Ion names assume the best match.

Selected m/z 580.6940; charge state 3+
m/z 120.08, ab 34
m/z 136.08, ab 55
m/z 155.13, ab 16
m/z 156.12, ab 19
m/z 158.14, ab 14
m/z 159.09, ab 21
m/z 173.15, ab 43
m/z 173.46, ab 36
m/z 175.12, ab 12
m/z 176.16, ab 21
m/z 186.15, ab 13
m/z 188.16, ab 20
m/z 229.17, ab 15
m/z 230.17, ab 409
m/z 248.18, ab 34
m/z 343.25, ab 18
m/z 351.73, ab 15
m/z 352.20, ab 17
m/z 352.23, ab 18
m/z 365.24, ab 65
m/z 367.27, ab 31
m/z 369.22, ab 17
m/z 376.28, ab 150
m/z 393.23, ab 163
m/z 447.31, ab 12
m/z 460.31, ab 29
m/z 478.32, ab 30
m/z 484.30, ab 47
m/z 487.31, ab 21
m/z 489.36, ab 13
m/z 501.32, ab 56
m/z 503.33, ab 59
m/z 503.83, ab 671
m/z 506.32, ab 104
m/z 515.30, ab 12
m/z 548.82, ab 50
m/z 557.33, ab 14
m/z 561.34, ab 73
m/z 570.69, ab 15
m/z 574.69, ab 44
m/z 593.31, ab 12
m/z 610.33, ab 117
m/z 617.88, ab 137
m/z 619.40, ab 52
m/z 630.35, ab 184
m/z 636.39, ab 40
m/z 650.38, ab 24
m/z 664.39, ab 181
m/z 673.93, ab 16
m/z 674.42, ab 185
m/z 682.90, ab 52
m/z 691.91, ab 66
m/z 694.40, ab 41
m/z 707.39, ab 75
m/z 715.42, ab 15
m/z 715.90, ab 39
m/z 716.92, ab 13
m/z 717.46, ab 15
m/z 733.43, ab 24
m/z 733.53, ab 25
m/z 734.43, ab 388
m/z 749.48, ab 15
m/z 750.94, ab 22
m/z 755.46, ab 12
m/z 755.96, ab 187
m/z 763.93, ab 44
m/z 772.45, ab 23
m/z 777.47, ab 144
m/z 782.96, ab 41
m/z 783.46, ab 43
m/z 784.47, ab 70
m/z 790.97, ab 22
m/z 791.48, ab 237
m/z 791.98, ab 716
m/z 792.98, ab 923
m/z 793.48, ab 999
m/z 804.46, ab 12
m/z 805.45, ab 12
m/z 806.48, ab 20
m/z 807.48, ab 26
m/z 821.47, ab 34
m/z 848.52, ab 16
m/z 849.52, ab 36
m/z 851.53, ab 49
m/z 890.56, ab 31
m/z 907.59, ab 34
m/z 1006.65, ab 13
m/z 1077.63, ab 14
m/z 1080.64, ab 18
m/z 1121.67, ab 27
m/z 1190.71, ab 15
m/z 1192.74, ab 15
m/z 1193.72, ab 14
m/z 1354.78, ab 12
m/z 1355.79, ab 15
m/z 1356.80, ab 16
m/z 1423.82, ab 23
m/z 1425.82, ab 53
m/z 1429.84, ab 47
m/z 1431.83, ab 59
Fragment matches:
- y1 +K(+229.16), 376.28
- y2 +K(+229.16), 733.53
- y2++, 367.27
- y3++ +W, 460.31
- y4 +S, 1006.65
- y4++, 503.83
- y5 +D, 1121.67
- y5++, 561.34
- y6++ +L, 617.88
- y7++ +I, 674.42
- b1 +(+229.16)-Y, 393.23
- b2 +I, 506.32
- b3 +L, 619.40
- b4 +D, 734.43
- b5 +S, 821.47
- b7++ +WK(+229.16), 682.90
- a1, 365.24
- a2, 478.32
- parent-H2O+++, 574.69
- imm Y, 136.08
- imm W, 159.09
- intact tag, 230.17
ID: (+229.16)-YILDSWK(+229.16)K(+229.16)
Confidence: very high, 99%
Monoisotopic mass: 1739.0590 Da; Mass error: +0.7 ppm; Explained intensity: 33%; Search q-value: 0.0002; Order not shown by the fragments: none

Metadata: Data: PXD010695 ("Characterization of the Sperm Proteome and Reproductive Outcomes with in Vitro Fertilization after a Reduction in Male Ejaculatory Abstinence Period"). Species: Homo sapiens. Recorded for this sample: material: sperm from semen; clinical group: normal. The peptides come from proteins digested with trypsin. MS/MS on Orbitrap Fusion, fragmentation by HCD.